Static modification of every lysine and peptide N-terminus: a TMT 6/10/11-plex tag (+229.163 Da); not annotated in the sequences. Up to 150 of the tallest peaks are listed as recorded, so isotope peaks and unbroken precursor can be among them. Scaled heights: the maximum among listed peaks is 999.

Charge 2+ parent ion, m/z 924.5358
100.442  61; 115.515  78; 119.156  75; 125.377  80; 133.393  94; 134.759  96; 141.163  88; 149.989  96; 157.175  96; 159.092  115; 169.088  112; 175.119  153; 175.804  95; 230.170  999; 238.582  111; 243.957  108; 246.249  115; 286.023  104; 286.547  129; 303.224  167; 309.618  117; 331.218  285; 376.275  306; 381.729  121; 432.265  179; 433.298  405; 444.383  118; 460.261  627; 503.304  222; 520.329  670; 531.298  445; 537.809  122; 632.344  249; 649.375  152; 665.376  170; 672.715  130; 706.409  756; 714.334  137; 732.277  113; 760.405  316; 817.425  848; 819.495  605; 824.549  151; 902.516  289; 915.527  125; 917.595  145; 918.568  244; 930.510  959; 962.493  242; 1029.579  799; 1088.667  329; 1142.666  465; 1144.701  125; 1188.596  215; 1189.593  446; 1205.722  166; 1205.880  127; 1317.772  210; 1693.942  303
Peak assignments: 159.092 -> Imm-W; 230.170 -> tag ion; 303.224 -> a1; 331.218 -> b1; 376.275 -> y1; 432.265 -> a2; 433.298 -> y2; 460.261 -> b2; 503.304 -> a3; 520.329 -> y3; 531.298 -> b3; 632.344 -> b4; 706.409 -> y4; 760.405 -> b5; 817.425 -> b6; 819.495 -> y5; 902.516 -> a7; 915.527 -> prec-18^2; 918.568 -> y6; 930.510 -> b7; 1029.579 -> b8; 1088.667 -> y8; 1142.666 -> b9; 1317.772 -> y10
Matches:
* TEATQGLVLWSGK (99%)
Formula: C78[13C]8H140N18[15N]2O24; Calculated mass: 1847.0558 Da; Precursor error: +0.7 ppm; Share of listed intensity explained: 69%; Backbone bonds with an ion: 12 of 12; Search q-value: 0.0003; Precursor neutral mass: 1847.057 Da

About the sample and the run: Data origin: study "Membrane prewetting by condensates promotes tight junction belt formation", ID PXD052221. The sample analysed here came from Canis lupus familiaris. Conditions of this sample: strain: MDCK-II. Proteolysis was carried out with trypsin. The experiment used Orbitrap Fusion Lumos as its mass spectrometer.